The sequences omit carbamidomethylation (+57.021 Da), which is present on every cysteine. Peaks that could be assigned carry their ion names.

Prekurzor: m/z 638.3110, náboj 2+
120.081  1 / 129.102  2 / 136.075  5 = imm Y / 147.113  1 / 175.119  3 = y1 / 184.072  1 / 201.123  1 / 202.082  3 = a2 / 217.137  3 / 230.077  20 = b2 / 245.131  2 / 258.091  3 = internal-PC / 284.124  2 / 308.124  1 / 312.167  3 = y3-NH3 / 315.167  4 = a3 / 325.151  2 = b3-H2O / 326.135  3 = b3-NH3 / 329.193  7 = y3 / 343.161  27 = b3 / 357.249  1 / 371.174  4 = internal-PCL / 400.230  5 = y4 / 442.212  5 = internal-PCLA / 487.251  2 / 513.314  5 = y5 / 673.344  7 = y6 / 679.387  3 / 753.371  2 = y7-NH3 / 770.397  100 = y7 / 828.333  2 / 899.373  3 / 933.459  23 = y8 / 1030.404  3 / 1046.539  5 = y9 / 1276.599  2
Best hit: NDLYPCLAPGR
Estimated confidence: firm, 99%
Not ruled out: nothing close
Theoretical neutral mass: 1274.6078 Da; Backbone bonds with an ion: 8 of 10; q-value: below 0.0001; From protein: Nitrilase and fragile histidine triad fusion protein NitFhit (g.22834, A0A1B6F7C5); Measured neutral mass: 1274.607 Da

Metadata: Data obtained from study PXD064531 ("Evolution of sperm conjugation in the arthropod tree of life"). Proteins were cut into peptides with trypsin. Instrument for these spectra: Orbitrap Fusion Lumos.